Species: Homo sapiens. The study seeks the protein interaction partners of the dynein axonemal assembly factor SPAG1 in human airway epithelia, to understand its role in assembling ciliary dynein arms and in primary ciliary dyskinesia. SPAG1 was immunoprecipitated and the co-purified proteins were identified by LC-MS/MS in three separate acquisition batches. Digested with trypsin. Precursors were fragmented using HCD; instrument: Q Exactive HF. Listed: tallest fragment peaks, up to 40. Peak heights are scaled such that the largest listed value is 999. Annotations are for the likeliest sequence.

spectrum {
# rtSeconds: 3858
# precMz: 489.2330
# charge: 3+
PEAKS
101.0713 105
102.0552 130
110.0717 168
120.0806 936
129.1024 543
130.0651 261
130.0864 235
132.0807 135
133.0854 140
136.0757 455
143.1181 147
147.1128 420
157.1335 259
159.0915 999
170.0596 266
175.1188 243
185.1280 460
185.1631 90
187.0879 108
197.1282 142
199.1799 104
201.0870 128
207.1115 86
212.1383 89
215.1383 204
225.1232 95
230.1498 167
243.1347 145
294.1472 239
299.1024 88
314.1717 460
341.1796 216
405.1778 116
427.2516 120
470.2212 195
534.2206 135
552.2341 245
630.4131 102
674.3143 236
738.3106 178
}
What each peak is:
159.09  immonium W
129.10  y1-H2O
185.13  b2
314.17  b3
147.11  y1
157.13  a2
552.23  y4
294.15  y2
674.31  y5-CH4SO
130.09  y1-NH3
215.14  internal EI-CO
738.31  y5
230.15  y2-CH4SO
243.13  internal EI
534.22  y4-H2O
102.06  immonium E
201.09  internal AE
427.25  b4
405.18  y3-H2O
225.12  internal EI-H2O
Sequences that fit:
1) LAEISDVWEEM(+15.99)K	almost certain, 99%
Modifications: oxidation on M11
Chemical formula: C64H100N14O23S
Monoisotopic mass: 1464.6806 Da
Error: -2.4 ppm
Bond coverage: 7 of 11
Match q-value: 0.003
Protein: Spectrin beta chain, non-erythrocytic 1 (SPTBN1, Q01082)
Residues: 1037-1048
Protein's organism: Homo sapiens
Observed mass: 1464.677 Da
Order taken from the database: L1-A2, S5-V7